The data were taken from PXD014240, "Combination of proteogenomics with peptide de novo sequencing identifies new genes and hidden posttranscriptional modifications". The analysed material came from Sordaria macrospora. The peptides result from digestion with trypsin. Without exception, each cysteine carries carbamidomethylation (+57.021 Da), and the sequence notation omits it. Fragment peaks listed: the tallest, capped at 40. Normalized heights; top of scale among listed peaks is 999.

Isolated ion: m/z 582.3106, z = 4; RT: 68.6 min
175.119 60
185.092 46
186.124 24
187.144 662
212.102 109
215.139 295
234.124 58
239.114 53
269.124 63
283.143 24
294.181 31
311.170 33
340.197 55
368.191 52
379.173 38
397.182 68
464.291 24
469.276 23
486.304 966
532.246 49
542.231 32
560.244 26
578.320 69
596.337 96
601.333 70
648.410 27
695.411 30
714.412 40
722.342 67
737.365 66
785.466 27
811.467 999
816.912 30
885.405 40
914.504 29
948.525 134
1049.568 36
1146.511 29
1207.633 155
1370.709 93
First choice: TLIGPNVNFYSATHPIDPITR (almost certain, 99%)
Mods: none
Formula: C106H164N28O31
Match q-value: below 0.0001
Protein: Maltose/galactoside acetyltransferase domain-containing protein (SMACR_08658, A0A8S8ZKL0)
Fragment ions:
175.119 60 y1
185.092 46 ?
186.124 24 y3-H2O 2+
187.144 662 a2
212.102 109 internal PN
215.139 295 b2
234.124 58 ?
239.114 53 internal TH
269.124 63 internal GPN
283.143 24 ?
294.181 31 ?
311.170 33 internal PNV
340.197 55 ?
368.191 52 internal GPNV
379.173 38 ?
397.182 68 internal SATH
464.291 24 b5-H2O
469.276 23 y4-NH3
486.304 966 y4
532.246 49 ?
542.231 32 ?
560.244 26 ?
578.320 69 b6-H2O
596.337 96 b6
601.333 70 y5
648.410 27 ?
695.411 30 b7
714.412 40 y6
722.342 67 ?
737.365 66 ?
785.466 27 ?
811.467 999 y7
816.912 30 ?
885.405 40 ?
914.504 29 ?
948.525 134 y8
1049.568 36 y9
1146.511 29 ?
1207.633 155 y11
1370.709 93 y12